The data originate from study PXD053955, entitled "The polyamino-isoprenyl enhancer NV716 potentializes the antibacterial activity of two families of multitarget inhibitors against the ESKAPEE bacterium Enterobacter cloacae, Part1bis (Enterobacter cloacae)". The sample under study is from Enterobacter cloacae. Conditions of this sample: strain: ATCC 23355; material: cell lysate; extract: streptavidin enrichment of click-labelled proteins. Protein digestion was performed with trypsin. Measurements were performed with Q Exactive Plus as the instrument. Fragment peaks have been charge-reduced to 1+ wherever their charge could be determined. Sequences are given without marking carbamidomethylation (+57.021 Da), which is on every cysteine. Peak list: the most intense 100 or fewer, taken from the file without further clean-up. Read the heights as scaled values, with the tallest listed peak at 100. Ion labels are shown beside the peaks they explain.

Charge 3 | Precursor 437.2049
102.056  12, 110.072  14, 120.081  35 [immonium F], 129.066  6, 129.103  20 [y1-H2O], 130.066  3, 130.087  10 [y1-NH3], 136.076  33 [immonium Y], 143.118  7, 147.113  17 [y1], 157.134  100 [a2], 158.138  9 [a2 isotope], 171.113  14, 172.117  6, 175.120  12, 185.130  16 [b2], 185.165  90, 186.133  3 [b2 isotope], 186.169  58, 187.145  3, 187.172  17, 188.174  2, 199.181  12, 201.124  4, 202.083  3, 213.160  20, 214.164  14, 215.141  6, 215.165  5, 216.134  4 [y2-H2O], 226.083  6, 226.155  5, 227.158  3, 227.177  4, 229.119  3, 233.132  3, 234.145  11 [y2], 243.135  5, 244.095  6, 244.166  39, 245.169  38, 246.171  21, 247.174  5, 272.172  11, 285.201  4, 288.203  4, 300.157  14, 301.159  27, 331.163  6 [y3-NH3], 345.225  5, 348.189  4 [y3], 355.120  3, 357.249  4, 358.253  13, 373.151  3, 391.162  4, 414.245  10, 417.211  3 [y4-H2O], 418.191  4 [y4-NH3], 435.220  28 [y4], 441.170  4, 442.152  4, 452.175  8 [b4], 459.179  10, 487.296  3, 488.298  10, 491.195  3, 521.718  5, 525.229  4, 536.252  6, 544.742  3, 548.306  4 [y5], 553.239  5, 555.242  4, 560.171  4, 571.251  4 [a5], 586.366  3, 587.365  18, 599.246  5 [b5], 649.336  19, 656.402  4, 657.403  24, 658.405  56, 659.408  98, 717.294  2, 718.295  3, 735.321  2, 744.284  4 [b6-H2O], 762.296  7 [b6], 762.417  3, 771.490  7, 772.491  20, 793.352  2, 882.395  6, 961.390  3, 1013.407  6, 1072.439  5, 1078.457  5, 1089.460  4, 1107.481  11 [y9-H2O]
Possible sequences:
1. AIENFYISNSK and an aluminium ion in place of three protons (+23.958 Da), position not fixed by the fragments, 90%
Observed mass: 1308.593 Da